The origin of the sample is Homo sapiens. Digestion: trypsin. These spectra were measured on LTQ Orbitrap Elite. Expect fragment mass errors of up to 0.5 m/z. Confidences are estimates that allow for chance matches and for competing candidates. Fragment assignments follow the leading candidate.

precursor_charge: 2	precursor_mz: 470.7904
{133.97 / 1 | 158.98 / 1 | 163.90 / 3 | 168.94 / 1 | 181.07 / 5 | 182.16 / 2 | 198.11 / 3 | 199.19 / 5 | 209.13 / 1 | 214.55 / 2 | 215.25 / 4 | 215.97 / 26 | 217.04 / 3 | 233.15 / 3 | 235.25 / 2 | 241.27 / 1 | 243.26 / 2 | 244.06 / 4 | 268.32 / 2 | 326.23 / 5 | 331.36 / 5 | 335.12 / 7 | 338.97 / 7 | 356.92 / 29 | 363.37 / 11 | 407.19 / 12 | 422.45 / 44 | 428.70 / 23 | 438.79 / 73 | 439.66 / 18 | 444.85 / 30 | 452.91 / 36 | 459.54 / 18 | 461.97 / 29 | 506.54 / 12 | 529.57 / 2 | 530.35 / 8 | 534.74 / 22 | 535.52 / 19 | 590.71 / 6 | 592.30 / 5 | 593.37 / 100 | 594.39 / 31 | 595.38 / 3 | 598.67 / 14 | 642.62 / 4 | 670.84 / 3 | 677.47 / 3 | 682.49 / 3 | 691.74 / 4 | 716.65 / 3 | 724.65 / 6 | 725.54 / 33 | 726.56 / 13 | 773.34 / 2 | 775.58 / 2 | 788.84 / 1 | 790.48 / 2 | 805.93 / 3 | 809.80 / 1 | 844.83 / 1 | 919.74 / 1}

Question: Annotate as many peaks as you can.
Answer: 593.37 [y5], 725.54 [y6], 363.37 [y6^2], 215.97 [b2], 790.48 [b7], 233.15 [y2-NH3], 198.11 [b2-H2O], 199.19 [b2-NH3], 461.97 [precursor-H2O^2], 594.39 [y5+i], 726.56 [y6+i]

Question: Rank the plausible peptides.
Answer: SQK(+4)PVM(ox)VK(+4)
Chance of being right: 0.95

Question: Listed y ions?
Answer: y5 and y6.

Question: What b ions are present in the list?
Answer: b2 and b7.